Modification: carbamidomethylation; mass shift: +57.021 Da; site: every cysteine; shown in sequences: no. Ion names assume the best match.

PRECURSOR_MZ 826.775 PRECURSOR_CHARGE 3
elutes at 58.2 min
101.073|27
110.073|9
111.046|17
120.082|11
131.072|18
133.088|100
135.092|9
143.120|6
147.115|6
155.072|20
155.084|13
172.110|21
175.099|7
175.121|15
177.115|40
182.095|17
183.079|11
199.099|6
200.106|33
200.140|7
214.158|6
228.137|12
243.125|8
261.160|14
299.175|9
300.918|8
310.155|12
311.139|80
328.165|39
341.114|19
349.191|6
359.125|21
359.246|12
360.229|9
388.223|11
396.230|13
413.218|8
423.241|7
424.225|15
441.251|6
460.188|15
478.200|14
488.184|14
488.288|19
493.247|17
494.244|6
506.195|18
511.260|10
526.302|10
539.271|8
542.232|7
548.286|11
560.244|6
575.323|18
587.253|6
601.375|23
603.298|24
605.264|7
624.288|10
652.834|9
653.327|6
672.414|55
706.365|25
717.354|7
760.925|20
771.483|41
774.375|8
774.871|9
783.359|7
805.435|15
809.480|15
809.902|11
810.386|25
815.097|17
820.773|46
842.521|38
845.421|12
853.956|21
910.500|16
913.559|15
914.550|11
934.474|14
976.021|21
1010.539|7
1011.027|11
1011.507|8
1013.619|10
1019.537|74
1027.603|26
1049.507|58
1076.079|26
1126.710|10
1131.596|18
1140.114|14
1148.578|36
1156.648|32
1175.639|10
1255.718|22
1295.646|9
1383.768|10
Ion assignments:
- a1, 101.07
- imm. H, 110.07
- a2, 172.11
- y1, 175.12
- b2-H2O, 182.10
- b2-NH3, 183.08
- b2, 200.11
- internal-QV-CO, 200.14
- internal-QV, 228.14
- b3-H2O, 310.16
- b3-NH3, 311.14
- b3, 328.17
- y3, 359.25
- b4-H2O, 423.24
- b4-NH3, 424.23
- b4, 441.25
- y4, 488.29
- internal-EHQV, 494.24
- b5-NH3, 511.26
- b10-H2O^2, 539.27
- y5, 601.38
- b11-H2O^2, 603.30
- b12-H2O^2, 652.83
- b12-NH3^2, 653.33
- y6, 672.41
- b13-H2O^2, 717.35
- y14^2, 760.93
- y7, 771.48
- b14-H2O^2, 774.38
- b14-NH3^2, 774.87
- b15-H2O^2, 809.90
- b15-NH3^2, 810.39
- p-H2O^3, 820.77
- y8, 842.52
- b16-H2O^2, 845.42
- y16^2, 853.96
- y17^2, 910.50
- y9, 913.56
- y18^2, 976.02
- y19-H2O^2, 1010.54
- y19-NH3^2, 1011.03
- y19^2, 1019.54
- y10, 1027.60
- y20^2, 1076.08
- y21-NH3^2, 1131.60
- y21^2, 1140.11
- y11, 1156.65
- y22^2, 1175.64
- y12, 1255.72
- y13, 1383.77
First choice: QAQISMLGEHQVENAAVALEALR, 99%
Share of listed intensity explained: 57%; Cleavages seen: 20 of 22; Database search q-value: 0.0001; Precursor neutral mass: 2477.303 Da; Order taken from the database: G8-E9, A21-L22
Another precursor seems to contribute: EDNFVDEVMSQVNK/2 at m/z 827.39, with y1 147.12, y2 261.16, b3 359.13, y3 360.23, b4 506.20, y5 575.32, b5 605.26, y6 706.37, y7 805.44, y8 934.47, y9 1049.51, y10 1148.58, y11 1295.65

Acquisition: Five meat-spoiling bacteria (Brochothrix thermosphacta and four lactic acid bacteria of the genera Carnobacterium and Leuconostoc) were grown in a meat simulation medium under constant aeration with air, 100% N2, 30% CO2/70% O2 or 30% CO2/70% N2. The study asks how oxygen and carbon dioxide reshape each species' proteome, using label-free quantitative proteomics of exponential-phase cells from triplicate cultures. The sample: material: bacterial cells; medium: meat simulation medium; time: exponential growth phase. The proteins were cleaved with trypsin. Fragmentation by HCD; spectra measured on Q Exactive HF-X.